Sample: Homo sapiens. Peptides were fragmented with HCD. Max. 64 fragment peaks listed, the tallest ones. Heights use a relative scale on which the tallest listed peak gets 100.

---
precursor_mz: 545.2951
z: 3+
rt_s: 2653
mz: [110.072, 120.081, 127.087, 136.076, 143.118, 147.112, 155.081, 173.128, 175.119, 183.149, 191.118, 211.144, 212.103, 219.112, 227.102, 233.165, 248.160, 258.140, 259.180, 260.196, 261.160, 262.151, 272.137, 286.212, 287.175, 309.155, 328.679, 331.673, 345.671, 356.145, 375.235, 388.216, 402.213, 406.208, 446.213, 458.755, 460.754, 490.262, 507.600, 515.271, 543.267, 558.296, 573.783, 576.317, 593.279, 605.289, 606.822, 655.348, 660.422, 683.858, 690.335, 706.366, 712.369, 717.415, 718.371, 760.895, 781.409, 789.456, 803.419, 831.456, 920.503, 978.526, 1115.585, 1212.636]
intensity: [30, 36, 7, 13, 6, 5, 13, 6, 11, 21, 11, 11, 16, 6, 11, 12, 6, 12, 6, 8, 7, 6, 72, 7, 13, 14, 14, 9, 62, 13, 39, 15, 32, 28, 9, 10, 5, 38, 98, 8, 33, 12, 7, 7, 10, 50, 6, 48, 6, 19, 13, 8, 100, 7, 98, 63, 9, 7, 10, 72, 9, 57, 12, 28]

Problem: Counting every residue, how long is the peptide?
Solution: Residues: 15.

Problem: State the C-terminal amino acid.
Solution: R, that is, arginine.

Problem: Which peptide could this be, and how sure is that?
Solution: LPGGPPHFILDDISR
ID confidence: 99%
Could also be: none

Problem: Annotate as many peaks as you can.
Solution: imm. H = 110.072 | imm. F = 120.081 | int. PG-CO = 127.087 | int. PG = 155.081 | y1 = 175.119 | a2 = 183.149 | b2 = 211.144 | int. PGG = 212.103 | int. FI-CO = 233.165 | int. FI = 261.160 | y2 = 262.151 | int. PGGP = 309.155 | b7++ = 328.679 | y3 = 375.235 | b8++ = 402.213 | int. PGGPP = 406.208 | b9++ = 458.755 | y4 = 490.262 | y14+++ = 507.600 | int. PGGPPH = 543.267 | y9++ = 558.296 | y5 = 605.289 | y10++ = 606.822 | y11++ = 655.348 | y12++ = 683.858 | y13++ = 712.369 | y6 = 718.371 | y14++ = 760.895 | b8 = 803.419 | y7 = 831.456 | y8 = 978.526 | y9 = 1115.585 | y10 = 1212.636